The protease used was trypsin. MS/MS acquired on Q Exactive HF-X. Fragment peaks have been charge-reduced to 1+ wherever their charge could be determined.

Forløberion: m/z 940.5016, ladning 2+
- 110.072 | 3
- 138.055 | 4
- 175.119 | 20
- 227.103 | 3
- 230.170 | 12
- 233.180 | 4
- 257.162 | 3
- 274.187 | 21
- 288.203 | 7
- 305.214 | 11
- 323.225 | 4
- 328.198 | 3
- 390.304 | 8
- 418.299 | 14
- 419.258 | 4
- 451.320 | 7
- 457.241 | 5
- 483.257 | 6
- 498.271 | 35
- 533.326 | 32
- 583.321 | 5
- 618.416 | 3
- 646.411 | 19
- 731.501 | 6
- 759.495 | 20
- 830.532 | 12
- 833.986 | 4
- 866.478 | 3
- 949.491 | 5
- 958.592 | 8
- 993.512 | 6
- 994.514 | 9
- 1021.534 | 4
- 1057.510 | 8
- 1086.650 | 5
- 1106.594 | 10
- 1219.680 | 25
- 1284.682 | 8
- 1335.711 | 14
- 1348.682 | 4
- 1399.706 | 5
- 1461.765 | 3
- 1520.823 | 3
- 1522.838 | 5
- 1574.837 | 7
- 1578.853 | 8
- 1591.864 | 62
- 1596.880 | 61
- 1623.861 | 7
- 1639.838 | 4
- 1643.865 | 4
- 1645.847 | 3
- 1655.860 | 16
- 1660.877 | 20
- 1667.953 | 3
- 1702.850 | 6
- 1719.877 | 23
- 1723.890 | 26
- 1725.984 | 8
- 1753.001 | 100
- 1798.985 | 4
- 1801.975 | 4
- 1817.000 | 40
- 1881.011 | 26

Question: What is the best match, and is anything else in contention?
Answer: (+304.21)-LDLIAQQM(+15.99)M(+15.99)PEVR [0.99]

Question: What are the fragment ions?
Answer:
- 175.119: y1
- 257.162: y2-NH3
- 274.187: y2
- 305.214: tag ion
- 390.304: a1
- 418.299: b1
- 483.257: y4-NH3
- 533.326: b2
- 583.321: y5-CH4SO
- 618.416: a3
- 646.411: b3
- 731.501: a4
- 759.495: b4
- 830.532: b5
- 958.592: b6
- 1057.510: y9-CH4SO
- 1086.650: b7

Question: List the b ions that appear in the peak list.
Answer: b1, b2, b3, b4, b5, b6 and b7.

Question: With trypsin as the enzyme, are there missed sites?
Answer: Zero.

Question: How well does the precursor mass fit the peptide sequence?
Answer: Theory gives m/z 940.5007; the error is then +1.0 ppm.

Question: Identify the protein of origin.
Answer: V-type proton ATPase subunit E 1 (ATP6V1E1, P36543), residues 200 to 212.